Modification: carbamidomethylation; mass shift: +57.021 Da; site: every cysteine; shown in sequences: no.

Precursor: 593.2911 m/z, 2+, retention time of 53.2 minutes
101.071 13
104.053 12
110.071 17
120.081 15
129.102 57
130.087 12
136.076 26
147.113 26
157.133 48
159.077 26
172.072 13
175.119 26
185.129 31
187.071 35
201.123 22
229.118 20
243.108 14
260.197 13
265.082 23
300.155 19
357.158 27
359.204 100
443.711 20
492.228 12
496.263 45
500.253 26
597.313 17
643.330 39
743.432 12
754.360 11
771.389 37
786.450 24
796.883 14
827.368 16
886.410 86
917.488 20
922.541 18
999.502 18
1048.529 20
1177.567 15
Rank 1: DAIDQFHPSR, probable, 90%
Chemical formula: C51H76N16O17 | Theoretical neutral mass: 1184.5574 Da | Intensity explained: 64% | Bonds covered: 7 of 9 | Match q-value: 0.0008 | Protein's organism: Bacteroides intestinalis | Neutral mass: 1184.568 Da
Fragment annotation:
ion	m/z
imm. Q	101.071
imm. H	110.071
imm. F	120.081
internal-AI-CO	157.133
a2	159.077
y1	175.119
internal-AI	185.129
b2	187.071
internal-ID-CO	201.123
internal-ID	229.118
b3	300.155
y3	359.204
y7++	443.711
y4	496.263
y8++	500.253
y5	643.330
y6-NH3	754.360
y6	771.389
b7	827.368
y7	886.410
y8	999.502

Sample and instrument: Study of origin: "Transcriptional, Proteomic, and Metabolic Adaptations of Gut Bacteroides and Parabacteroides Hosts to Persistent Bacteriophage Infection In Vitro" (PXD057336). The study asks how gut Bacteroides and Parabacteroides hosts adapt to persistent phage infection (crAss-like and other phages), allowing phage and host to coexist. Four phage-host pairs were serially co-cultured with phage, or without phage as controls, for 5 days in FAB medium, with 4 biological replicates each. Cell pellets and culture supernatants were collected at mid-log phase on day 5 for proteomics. Protein cleavage by trypsin. How were the spectra acquired? On Orbitrap Exploris 480, using HCD.